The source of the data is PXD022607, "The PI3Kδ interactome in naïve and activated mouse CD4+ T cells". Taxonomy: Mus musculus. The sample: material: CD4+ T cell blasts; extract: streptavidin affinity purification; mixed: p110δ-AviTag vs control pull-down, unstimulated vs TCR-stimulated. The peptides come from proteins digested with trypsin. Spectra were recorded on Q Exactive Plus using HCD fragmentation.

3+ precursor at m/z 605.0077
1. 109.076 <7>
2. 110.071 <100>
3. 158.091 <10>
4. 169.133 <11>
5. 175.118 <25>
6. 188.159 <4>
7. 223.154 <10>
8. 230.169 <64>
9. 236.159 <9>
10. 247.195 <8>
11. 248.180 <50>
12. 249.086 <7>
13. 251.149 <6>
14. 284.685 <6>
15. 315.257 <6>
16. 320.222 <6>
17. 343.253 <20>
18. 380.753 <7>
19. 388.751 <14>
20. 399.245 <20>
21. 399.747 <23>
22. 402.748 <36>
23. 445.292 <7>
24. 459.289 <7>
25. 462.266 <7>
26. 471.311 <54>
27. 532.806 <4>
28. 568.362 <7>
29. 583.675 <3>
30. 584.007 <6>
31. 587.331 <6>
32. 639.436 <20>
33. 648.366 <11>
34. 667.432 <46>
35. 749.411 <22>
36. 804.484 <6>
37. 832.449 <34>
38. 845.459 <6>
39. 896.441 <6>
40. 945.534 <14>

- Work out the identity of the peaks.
  110.07 -> imm(H) | 158.09 -> y1-NH3 | 175.12 -> y1 | 223.15 -> internal HI-CO | 230.17 -> intact tag | 251.15 -> internal HI | 315.26 -> a1 | 343.25 -> b1 | 402.75 -> b5++ | 459.29 -> b6++ | 462.27 -> y4 | 471.31 -> b2 | 532.81 -> b7++ | 568.36 -> b3 | 583.68 -> p-CH4SO+++ | 584.01 -> p-CH4SO+++ isotope | 639.44 -> a4 | 648.37 -> y6 | 667.43 -> b4 | 749.41 -> y7 | 804.48 -> b5 | 832.45 -> y8-CH4SO | 896.44 -> y8 | 945.53 -> y9-CH4SO

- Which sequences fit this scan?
  1. [+229.1629]-IQPVHIM[+15.9949]TSVSSLR (confidence 0.99)